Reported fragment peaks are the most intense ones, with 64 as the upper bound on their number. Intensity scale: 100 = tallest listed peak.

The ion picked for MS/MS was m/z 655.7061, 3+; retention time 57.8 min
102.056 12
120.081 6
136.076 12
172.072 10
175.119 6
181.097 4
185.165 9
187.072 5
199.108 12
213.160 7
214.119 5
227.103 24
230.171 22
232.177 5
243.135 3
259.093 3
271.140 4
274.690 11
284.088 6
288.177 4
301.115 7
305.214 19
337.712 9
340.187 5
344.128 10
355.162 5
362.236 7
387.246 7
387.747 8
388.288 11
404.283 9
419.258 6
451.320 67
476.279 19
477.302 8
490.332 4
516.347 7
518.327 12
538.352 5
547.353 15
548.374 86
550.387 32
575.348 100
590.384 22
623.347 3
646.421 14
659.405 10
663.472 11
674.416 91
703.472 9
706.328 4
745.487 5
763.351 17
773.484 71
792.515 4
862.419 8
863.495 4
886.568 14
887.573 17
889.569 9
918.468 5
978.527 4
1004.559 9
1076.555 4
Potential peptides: {"(tmtpro)-GNVPMN(deam)GTPEIVK(tmtpro)": "95%"}
Modified residues: a TMTpro tag on the N-terminus, deamidation on N6 and a TMTpro tag on K13
Theoretical neutral mass: 1964.0898 Da
Precursor mass error: +3.4 ppm
Share of listed intensity explained: 33%
Backbone bonds with an ion: 9 of 12
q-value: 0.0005
Protein: Protein disulfide-isomerase 2-3 (PDIL2-3, O48773)
Residues: 393-405
Order taken from the database: P4-N6, G7-T8
Fragment assignments: [(575.348, "b3"), (451.320, "y1"), (550.387, "y2"), (476.279, "b2"), (305.214, "tag ion"), (547.353, "a3"), (102.056, "imm. E"), (663.472, "y3"), (344.128, "int. PMN(deam)"), (889.569, "y5"), (362.236, "b1"), (340.187, "int. PEI"), (918.468, "b6"), (792.515, "y4")]

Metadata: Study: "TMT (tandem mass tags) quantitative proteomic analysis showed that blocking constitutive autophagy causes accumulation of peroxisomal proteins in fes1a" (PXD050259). Species: Arabidopsis thaliana. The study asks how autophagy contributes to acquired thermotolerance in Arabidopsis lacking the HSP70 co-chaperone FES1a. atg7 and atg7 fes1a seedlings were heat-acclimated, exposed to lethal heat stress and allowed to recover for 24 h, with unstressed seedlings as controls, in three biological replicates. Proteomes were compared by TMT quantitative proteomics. Sample conditions: material: seedlings; medium: MS solid medium. Enzyme: trypsin. Fragment spectra were generated by HCD and measured on Q Exactive HF.